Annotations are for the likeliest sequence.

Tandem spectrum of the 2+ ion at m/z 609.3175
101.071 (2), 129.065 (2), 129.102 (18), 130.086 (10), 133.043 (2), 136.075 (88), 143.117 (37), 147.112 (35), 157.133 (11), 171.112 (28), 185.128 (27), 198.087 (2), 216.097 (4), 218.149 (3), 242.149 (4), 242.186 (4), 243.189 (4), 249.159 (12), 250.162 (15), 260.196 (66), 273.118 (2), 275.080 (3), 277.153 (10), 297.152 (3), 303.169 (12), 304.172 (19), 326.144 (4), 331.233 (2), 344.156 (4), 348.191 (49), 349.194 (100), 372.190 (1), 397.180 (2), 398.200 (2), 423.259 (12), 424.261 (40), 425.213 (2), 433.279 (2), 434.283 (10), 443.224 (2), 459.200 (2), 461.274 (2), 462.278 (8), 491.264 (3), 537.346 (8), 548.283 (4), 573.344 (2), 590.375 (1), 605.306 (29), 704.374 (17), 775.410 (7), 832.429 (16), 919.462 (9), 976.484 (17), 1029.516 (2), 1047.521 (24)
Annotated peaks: 147.112 -> y1+, 218.149 -> y2+, 331.233 -> y3+, 491.264 -> y4+, 548.283 -> y5+, 605.306 -> y6+, 704.374 -> y7+, 775.410 -> y8+, 832.429 -> y9+, 919.462 -> y10+, 976.484 -> y11+, 1047.521 -> y12+, 171.112 -> b2+, 242.149 -> b3+, 443.224 -> b6+, 129.102 -> y1-H2O+, 130.086 -> y1-NH3+, 1029.516 -> y12-H2O+, 425.213 -> b6-H2O+, 143.117 -> a2+, 198.087 -> int. AGS-H2O, 216.097 -> int. AGS, 273.118 -> int. AGSG, 275.080 -> int. GGC(+57.02), 133.043 -> immonium C(cam)
Likeliest peptide: AVAGSGAVGGC(+57.02)LAK
Match confidence: high
Formula: C50H88N16O17S | Calculated mass: 1216.6234 Da | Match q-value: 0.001 | Protein's organism: Homo sapiens | Precursor neutral mass: 1216.620 Da | Termini: one end was not made by the enzyme

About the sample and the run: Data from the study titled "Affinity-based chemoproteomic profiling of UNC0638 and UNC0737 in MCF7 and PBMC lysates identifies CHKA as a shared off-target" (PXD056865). The analysed material came from Homo sapiens. Recorded for this sample: strain: peripheral blood mononuclear cells; material: whole cell lysate; extract: affinity pull-down on immobilised UNC0965 (biotinylated UNC0638). Proteins were cut into peptides with trypsin. Instrument | Q Exactive. The software merged each recognised isotope cluster into one peak at charge 1.